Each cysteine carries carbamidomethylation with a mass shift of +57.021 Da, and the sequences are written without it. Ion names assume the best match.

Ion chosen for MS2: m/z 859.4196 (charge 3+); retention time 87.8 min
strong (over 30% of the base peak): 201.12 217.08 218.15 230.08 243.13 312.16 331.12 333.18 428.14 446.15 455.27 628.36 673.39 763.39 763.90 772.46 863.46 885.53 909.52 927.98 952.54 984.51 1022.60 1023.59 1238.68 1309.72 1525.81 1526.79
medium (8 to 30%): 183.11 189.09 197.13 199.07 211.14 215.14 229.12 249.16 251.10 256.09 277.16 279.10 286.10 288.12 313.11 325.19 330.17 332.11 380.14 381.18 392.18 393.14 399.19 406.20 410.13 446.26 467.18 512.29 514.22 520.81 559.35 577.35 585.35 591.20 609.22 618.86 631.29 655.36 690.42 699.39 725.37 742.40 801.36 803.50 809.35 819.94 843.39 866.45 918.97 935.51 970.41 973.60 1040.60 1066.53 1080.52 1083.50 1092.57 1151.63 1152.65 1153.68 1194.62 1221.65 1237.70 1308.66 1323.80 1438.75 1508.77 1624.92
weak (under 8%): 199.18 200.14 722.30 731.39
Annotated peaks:
218.15: y2
772.46: y7
217.08: DT internal
1309.72: y12
1022.60: y9
333.18: y3
230.08: b3
1525.81: y14
428.14: b5-H2O
927.98: y17 2+
1238.68: y11
673.39: y6
863.46: y16 2+
331.12: b4
984.51: y18 2+
201.12: y2-NH3
885.53: y8
446.15: b5
763.90: y14 2+ 13C
763.39: y14 2+
312.16: LES-H2O internal
243.13: LE internal
199.07: DT-H2O internal
380.14: TDY internal
249.16: YL-CO internal
279.10: DY internal
251.10: DY-CO internal
609.22: b6
446.26: y4
313.11: b4-H2O
277.16: YL internal
918.97: y17-H2O 2+
229.12: LD internal
330.17: LES internal
189.09: DT-CO internal
559.35: y5
1438.75: y13
655.36: y12 2+
819.94: y15 2+
288.12: SEA internal
591.20: b6-H2O
215.14: LE-CO internal
392.18: DYL internal
1151.63: y10
332.11: DTD internal
1508.77: y14-NH3
1221.65: y11-NH3
200.14: y2-H2O
722.30: b7
Possible identities:
1) GGDTDYLESLSEASEHIVNLLDAK (near certain)
Mods: none
Formula: C110H174N28O43
Share of listed intensity explained: 63%
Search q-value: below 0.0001

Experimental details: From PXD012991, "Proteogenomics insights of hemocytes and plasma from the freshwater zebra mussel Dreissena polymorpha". The sample was prepared from Dreissena polymorpha. Proteins were proteolysed with trypsin. The peptides were measured on Q Exactive.